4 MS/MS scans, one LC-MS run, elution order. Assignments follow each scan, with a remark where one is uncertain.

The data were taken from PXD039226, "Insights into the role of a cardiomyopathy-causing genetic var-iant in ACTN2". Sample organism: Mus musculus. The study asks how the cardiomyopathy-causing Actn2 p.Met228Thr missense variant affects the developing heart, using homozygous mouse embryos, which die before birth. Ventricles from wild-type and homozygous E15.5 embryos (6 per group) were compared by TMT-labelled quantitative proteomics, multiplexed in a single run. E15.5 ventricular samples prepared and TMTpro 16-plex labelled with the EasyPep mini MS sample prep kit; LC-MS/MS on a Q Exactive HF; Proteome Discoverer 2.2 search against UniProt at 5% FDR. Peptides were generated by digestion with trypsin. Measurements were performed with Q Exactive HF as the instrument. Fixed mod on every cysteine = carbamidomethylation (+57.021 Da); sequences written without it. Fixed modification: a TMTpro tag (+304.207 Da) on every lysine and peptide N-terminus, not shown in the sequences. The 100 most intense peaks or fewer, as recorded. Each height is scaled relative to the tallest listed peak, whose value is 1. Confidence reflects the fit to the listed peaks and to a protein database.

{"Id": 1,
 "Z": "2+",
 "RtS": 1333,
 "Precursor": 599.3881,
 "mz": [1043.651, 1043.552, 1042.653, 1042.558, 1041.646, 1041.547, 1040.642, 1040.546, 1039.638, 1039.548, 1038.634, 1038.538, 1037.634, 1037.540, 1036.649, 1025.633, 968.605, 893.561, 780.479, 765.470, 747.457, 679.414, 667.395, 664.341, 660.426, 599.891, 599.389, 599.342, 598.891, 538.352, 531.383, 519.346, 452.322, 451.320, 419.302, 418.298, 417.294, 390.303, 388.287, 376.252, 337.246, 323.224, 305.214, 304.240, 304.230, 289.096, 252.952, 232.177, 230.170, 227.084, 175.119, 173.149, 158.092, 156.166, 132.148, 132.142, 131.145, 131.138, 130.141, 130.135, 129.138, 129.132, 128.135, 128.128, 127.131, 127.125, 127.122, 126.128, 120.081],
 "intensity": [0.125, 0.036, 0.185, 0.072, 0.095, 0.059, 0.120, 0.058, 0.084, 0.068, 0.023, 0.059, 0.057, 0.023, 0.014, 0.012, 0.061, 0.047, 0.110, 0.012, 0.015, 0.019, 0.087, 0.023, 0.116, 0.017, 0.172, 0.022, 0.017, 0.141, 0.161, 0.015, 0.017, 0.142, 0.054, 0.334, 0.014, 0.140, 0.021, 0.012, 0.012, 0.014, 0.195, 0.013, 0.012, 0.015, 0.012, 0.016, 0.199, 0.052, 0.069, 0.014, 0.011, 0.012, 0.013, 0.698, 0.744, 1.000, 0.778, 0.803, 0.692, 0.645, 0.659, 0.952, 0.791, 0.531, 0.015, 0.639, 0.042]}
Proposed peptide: not identified

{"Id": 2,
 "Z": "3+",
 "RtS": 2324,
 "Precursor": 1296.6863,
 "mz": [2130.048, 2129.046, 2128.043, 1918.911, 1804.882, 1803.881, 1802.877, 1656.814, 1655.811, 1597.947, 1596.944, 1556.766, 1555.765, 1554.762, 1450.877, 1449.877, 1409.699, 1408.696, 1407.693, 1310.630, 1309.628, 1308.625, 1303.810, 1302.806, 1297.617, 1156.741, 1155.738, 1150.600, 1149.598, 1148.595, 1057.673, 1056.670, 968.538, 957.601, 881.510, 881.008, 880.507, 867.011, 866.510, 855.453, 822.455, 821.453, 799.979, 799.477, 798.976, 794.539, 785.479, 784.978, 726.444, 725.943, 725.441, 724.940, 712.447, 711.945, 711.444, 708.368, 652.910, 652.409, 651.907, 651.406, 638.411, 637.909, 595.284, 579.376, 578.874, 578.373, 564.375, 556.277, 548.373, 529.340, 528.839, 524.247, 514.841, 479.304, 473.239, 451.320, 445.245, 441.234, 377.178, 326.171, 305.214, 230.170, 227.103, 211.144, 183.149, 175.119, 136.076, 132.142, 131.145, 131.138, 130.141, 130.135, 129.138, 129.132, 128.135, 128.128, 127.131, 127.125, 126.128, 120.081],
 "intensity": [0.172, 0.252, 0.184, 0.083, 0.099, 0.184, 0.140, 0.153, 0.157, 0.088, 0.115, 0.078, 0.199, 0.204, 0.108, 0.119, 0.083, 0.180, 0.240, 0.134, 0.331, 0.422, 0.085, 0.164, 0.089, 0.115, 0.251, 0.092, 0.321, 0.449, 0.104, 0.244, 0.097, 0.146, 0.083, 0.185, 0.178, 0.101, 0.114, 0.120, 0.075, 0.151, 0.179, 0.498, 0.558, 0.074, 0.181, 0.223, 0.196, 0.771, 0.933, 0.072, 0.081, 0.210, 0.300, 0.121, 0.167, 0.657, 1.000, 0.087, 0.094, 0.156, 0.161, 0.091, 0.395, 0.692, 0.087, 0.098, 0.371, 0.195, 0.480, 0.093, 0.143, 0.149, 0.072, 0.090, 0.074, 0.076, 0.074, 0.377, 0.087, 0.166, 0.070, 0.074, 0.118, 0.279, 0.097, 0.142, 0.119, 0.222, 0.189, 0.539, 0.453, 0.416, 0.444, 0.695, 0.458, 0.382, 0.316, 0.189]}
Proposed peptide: GKYVVFFFYPLDFTFVCPTEIIAFSDR at M+1
Chance of being right: 90%
Theoretical neutral mass: 3886.0341 Da
Annotation: {"175.119": "y1+", "377.178": "y3+", "524.247": "y4+", "595.284": "y5+", "708.368": "y6+", "821.453": "y7+", "1148.595": "y10+", "1308.625": "y11+", "1407.693": "y12+", "1554.762": "y13+", "1655.811": "y14+", "1802.877": "y15+", "2128.043": "y18+", "794.539": "b2+", "957.601": "b3+", "479.304": "b3++", "1056.670": "b4+", "528.839": "b4++", "1155.738": "b5+", "578.373": "b5++", "1302.806": "b6+", "651.907": "b6++", "1449.877": "b7+", "725.441": "b7++", "1596.944": "b8+", "798.976": "b8++", "880.507": "b9++", "183.149": "int(PL-CO)", "211.144": "int(PL)", "326.171": "int(PLD)", "441.234": "int(PTEI)", "473.239": "int(PLDF)", "120.081": "F immonium", "136.076": "Y immonium", "305.214": "whole tag", "126.128": "reporter", "127.125": "reporter", "127.131": "reporter", "128.128": "reporter", "128.135": "reporter", "129.132": "reporter", "129.138": "reporter", "130.135": "reporter", "130.141": "reporter", "131.138": "reporter", "131.145": "reporter", "132.142": "reporter", "529.340": "b4++ 13C", "578.874": "b5++ 13C", "579.376": "b5++ 13C2", "652.409": "b6++ 13C", "652.910": "b6++ 13C2", "725.943": "b7++ 13C", "726.444": "b7++ 13C2", "799.477": "b8++ 13C", "799.979": "b8++ 13C2", "822.455": "y7+ 13C", "881.008": "b9++ 13C", "881.510": "b9++ 13C2", "1057.673": "b4+ 13C", "1149.598": "y10+ 13C", "1150.600": "y10+ 13C2", "1156.741": "b5+ 13C", "1303.810": "b6+ 13C", "1309.628": "y11+ 13C", "1310.630": "y11+ 13C2", "1408.696": "y12+ 13C", "1409.699": "y12+ 13C2", "1450.877": "b7+ 13C", "1555.765": "y13+ 13C", "1556.766": "y13+ 13C2", "1597.947": "b8+ 13C", "1656.814": "y14+ 13C", "1803.881": "y15+ 13C", "1804.882": "y15+ 13C2", "2129.046": "y18+ 13C", "2130.048": "y18+ 13C2"}

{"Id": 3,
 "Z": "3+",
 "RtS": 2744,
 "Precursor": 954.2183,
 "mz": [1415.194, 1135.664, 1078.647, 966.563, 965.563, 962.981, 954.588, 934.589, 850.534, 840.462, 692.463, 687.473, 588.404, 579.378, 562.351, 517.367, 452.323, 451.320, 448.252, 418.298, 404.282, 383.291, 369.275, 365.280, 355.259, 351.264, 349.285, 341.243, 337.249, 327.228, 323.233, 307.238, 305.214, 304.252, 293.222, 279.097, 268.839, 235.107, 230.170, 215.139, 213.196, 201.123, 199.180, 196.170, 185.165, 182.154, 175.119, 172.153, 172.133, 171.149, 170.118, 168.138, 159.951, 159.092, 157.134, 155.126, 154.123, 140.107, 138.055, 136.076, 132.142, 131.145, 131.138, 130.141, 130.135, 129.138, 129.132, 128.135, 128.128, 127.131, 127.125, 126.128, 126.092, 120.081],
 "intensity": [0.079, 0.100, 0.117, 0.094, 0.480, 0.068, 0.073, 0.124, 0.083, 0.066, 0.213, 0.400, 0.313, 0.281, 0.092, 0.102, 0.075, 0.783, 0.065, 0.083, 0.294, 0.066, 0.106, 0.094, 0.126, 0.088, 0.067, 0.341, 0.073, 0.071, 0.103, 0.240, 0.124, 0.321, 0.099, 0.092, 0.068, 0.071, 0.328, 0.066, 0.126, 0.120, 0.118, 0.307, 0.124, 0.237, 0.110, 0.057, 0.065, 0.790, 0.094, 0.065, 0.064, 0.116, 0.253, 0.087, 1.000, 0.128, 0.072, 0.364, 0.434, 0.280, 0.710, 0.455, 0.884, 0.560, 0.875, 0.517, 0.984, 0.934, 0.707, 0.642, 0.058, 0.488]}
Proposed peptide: unknown

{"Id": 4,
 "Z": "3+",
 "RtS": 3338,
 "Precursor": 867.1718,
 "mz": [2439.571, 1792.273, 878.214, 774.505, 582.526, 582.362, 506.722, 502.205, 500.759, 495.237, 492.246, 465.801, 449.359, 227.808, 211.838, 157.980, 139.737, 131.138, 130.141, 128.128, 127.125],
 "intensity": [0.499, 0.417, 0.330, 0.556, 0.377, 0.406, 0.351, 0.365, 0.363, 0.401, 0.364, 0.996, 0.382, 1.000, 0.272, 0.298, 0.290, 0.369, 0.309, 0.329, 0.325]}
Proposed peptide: SYWNGAKRGYLLMK
Chance of being right: 60%
Annotation: {"582.362": "y2+", "127.125": "reporter", "128.128": "reporter", "130.141": "reporter", "131.138": "reporter"}